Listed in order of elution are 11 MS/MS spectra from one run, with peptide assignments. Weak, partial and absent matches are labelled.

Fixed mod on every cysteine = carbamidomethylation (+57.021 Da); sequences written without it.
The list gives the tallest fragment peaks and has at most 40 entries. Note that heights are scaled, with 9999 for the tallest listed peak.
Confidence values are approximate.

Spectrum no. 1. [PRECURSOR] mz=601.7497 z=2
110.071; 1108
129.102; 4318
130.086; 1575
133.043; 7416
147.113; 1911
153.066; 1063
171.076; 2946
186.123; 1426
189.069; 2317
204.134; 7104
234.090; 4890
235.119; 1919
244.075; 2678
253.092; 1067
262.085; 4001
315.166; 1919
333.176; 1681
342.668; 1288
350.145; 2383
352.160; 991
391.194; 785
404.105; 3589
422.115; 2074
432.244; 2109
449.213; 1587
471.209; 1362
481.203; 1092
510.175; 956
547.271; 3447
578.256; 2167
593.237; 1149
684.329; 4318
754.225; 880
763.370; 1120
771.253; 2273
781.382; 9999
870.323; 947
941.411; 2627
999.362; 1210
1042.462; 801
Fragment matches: none
Assignment: unknown

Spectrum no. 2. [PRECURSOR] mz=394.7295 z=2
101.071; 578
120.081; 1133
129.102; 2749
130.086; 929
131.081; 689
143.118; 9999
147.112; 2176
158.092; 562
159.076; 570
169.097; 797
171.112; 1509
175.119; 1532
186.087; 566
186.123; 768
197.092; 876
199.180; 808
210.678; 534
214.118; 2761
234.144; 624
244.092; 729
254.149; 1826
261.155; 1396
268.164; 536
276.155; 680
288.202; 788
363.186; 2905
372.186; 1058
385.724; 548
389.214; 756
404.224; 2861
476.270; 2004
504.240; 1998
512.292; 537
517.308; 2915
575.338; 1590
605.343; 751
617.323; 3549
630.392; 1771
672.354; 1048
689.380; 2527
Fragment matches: y(1) = 147.112; y(2) = 276.155; y(3) = 363.186; y(4) = 476.270; y(5) = 575.338; y(6) = 689.380; b(2) = 214.118; y(1)-H2O = 129.102; y(1)-NH3 = 130.086; y(6)-NH3 = 672.354; b(2)-NH3 = 197.092; a(2) = 186.123; precursor-H2O++ = 385.724
Assignment: VNVLSEK (0.98)
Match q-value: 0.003

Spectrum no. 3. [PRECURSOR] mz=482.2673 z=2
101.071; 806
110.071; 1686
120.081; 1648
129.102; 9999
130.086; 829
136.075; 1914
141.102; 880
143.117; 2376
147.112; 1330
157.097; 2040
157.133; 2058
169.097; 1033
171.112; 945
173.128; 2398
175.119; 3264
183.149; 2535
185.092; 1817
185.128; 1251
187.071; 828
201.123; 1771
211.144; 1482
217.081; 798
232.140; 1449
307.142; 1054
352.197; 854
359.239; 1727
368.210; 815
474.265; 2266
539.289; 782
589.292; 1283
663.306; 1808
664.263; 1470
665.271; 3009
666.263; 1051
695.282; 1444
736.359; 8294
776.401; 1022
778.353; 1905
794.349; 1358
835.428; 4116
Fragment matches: y(1) = 175.119; y(3) = 359.239; y(4) = 474.265; y(5) = 589.292; y(6) = 736.359; y(7) = 835.428; b(2)-NH3 = 211.144; immonium F = 120.081
Assignment: KVFDDAIR (0.99)
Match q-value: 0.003

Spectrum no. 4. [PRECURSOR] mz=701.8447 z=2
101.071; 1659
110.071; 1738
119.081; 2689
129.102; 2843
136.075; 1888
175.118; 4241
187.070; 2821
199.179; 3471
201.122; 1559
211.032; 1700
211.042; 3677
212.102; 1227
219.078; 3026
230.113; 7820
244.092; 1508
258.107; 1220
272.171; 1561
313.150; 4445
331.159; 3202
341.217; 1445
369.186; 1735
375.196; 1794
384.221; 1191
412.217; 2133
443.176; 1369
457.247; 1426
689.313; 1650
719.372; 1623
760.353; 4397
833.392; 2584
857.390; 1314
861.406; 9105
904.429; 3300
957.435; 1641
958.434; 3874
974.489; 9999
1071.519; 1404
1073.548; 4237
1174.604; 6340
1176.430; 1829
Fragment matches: none
Assignment: no confident match

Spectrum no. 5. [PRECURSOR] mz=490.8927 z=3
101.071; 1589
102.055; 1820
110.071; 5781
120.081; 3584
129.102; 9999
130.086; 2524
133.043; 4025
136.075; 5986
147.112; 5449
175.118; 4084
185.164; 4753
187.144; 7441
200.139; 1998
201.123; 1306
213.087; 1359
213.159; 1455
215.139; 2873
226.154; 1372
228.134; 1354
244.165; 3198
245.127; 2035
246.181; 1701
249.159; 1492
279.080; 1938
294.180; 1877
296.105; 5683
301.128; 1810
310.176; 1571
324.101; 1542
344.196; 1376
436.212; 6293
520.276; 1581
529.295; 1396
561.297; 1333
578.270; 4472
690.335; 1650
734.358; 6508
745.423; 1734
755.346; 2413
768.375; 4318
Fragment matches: none
Assignment: unidentified

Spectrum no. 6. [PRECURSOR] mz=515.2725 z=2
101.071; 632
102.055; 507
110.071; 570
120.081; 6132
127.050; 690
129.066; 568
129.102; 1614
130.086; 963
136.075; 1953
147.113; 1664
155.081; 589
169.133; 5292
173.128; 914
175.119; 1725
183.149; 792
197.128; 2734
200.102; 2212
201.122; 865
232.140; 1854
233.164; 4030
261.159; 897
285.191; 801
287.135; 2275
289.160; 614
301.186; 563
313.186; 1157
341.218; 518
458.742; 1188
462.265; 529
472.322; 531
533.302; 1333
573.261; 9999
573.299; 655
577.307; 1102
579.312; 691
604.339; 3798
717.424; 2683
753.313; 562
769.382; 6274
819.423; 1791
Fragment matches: y(1) = 175.119; y(2) = 232.140; y(5) = 573.261; y(5)++ = 287.135; y(7) = 769.382; b(2) = 261.159; a(2) = 233.164; internal PV-CO = 169.133; internal PV = 197.128; immonium E = 102.055; immonium F = 120.081
Assignment: FLPVPEDGR (0.60)

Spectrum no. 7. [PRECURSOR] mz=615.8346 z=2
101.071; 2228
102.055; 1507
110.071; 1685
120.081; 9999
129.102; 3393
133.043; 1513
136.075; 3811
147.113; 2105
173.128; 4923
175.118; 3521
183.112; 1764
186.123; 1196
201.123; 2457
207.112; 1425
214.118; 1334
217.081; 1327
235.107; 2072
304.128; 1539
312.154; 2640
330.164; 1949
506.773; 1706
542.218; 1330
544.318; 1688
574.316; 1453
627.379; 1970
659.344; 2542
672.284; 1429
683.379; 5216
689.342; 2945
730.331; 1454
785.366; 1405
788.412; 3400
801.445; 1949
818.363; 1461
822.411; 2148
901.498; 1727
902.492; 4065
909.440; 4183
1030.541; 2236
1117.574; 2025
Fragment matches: y(1) = 147.113; y(5) = 574.316; y(6) = 689.342; y(7) = 788.412; y(8) = 901.498; y(9) = 1030.541; y(10) = 1117.574; b(2) = 201.123; b(3) = 330.164; y(1)-H2O = 129.102; y(9)-H2O++ = 506.773; b(2)-H2O = 183.112; b(3)-H2O = 312.154; a(2) = 173.128; immonium E = 102.055
Assignment: ISELVDENLAK (0.99)
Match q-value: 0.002

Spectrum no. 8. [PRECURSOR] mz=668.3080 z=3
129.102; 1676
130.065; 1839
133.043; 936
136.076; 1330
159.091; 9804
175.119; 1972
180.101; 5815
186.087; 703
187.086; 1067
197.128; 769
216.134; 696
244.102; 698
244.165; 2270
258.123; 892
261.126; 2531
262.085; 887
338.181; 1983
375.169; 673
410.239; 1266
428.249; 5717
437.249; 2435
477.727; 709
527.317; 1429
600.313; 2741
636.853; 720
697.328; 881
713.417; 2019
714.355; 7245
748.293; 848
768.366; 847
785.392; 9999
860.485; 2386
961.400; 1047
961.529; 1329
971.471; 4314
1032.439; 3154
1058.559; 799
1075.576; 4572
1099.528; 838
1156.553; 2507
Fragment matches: none
Assignment: no reliable match

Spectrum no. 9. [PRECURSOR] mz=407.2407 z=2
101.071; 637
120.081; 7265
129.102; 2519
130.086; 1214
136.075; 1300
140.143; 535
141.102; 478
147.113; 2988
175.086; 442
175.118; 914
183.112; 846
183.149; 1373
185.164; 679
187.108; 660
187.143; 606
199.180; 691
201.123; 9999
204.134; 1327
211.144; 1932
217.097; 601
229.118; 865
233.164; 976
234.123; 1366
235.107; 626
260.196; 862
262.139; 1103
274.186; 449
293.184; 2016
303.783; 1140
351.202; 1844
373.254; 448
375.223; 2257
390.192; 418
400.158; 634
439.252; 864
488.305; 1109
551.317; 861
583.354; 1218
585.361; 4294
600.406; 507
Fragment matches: none
Assignment: unassigned

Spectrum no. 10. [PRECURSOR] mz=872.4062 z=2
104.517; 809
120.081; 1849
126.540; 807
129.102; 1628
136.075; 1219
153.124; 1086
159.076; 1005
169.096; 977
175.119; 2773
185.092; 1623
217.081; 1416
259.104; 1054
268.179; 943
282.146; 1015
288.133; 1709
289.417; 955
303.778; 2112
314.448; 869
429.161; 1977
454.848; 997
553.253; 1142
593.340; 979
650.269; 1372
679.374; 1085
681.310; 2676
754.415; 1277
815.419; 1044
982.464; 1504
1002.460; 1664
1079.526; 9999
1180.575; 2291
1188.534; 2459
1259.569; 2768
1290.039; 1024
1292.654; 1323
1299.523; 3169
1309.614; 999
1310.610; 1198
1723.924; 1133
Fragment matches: y(1) = 175.119; y(4) = 553.253; y(6) = 681.310; y(10) = 1079.526; y(11) = 1180.575; y(12) = 1309.614; b(3)-H2O = 288.133; immonium F = 120.081; y(12) M+1 = 1310.610
Assignment: AFSEETPSTIGAAFCR (0.90)
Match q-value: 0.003

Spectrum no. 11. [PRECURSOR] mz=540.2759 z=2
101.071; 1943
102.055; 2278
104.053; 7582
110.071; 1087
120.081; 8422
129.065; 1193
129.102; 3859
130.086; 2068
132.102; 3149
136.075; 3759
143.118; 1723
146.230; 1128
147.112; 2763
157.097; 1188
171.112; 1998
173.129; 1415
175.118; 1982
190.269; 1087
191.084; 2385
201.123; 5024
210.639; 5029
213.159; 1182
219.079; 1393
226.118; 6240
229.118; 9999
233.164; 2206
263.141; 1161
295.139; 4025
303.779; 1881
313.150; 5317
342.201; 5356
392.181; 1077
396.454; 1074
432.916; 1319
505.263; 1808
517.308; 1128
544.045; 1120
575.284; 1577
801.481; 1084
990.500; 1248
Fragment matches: y(1) = 132.102; y(2) = 263.141; y(5) = 575.284; b(2) = 229.118; b(3) = 342.201; b(4) = 505.263; a(2) = 201.123; internal PQS-H2O = 295.139; internal PQS = 313.150; immonium Q = 101.071; immonium E = 102.055; immonium M = 104.053; immonium Y = 136.075
Assignment: VEIYPQSML (0.75)

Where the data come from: The sample comes from Actinia fragacea. Sample conditions: material: nematocysts; extract: SDT buffer protein extract, trypsin digest. Peptides were produced with trypsin as the protease. The measurements were made on Q Exactive HF.